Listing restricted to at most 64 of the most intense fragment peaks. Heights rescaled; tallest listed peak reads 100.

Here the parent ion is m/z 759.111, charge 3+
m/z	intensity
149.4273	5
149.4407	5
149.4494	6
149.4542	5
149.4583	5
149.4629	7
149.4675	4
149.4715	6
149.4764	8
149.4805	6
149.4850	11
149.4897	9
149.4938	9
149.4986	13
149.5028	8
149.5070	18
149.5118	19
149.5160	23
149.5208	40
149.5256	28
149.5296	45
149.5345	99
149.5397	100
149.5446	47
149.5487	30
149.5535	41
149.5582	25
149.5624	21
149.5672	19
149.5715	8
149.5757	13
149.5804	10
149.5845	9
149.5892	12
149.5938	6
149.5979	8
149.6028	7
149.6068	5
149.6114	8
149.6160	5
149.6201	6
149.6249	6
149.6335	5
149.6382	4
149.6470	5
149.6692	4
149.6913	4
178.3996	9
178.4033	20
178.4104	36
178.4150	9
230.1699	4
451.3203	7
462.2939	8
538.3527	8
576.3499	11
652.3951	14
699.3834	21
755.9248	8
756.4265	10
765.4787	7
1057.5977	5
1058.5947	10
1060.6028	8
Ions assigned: y(1) +K[TMTpro] = 451.3203 | y(2) +S = 538.3527 | y(3) +N = 652.3951 | y(4) +L = 765.4787 | b(3)^2 +[TMTpro]-K[TMTpro]AD = 462.2939 | b(5)^2 +LD = 576.3499 | b(7)^2 +MD = 699.3834 | b(8)^2 +L = 755.9248 | b(8)^2 M+1 = 756.4265
Interpretation: [TMTpro]-K[TMTpro]ADLDMDLLNSK[TMTpro] - 90%
Mods: a TMTpro tag on the N-terminus, a TMTpro tag on K1 and a TMTpro tag on K12; Molecular formula: C81[13C]21H174N18[15N]6O30S; Calculated mass: 2274.3075 Da; Bonds covered: 7 of 11; From protein: Chromodomain-helicase-DNA-binding protein 8 (CHD8, Q9HCK8); Position in protein: 1380-1391; Protein's organism: Homo sapiens; Stretches of unproven order: K1-D3, L4-D5, M6-D7

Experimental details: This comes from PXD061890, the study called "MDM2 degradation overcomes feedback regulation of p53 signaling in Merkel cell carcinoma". Derived from Homo sapiens. The protease used was trypsin. These are HCD spectra acquired on Orbitrap Fusion Lumos.